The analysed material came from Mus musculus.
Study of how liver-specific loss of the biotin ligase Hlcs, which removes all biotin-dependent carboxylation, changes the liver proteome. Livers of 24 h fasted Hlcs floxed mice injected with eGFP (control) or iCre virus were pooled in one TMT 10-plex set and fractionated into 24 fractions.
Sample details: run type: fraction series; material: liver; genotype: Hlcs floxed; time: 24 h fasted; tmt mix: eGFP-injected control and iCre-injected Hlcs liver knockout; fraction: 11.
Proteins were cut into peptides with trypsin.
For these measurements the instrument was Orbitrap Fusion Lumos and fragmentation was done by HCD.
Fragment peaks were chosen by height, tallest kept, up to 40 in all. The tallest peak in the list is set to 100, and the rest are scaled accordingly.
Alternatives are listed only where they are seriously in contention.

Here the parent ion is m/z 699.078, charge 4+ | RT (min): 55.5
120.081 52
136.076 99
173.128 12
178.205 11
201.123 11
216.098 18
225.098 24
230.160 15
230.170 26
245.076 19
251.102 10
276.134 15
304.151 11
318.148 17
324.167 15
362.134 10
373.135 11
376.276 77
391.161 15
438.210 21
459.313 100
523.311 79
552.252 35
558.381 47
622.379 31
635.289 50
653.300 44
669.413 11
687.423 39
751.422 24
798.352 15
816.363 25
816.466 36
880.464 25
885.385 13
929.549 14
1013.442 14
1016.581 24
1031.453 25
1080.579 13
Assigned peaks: 376.276 y1 | 523.311 y2 | 622.379 y3 | 751.422 y4 | 880.464 y5 | 1080.579 y7 | 225.098 b2 | 324.167 b3 | 438.210 b4 | 552.252 b5 | 653.300 b6 | 816.363 b7 | 1031.453 b9 | 459.313 y2-CH4SO | 558.381 y3-CH4SO | 687.423 y4-CH4SO | 816.466 y5-CH4SO | 929.549 y6-CH4SO | 1016.581 y7-CH4SO | 635.289 b6-H2O | 318.148 b6-H2O 2+ | 798.352 b7-H2O | 885.385 b8-H2O | 1013.442 b9-H2O | 173.128 SL-CO internal | 201.123 SL internal | 216.098 NT internal | 245.076 DE internal | 251.102 YS internal | 276.134 QF internal | 373.135 QDE internal | 391.161 FQD internal | 120.081 immonium F | 136.076 immonium Y | 230.170 tag ion
Interpretation: HSVNNTYSQFQDEYSLEEVM(ox)K(tmt) (99%)
Share of listed intensity explained: 95% | Bonds covered: 13 of 20 | From protein: Sterol carrier protein 2 (Scp2, P32020) | Position in protein: 191-211 | Taxon: Mus musculus | Measured neutral mass: 2792.283 Da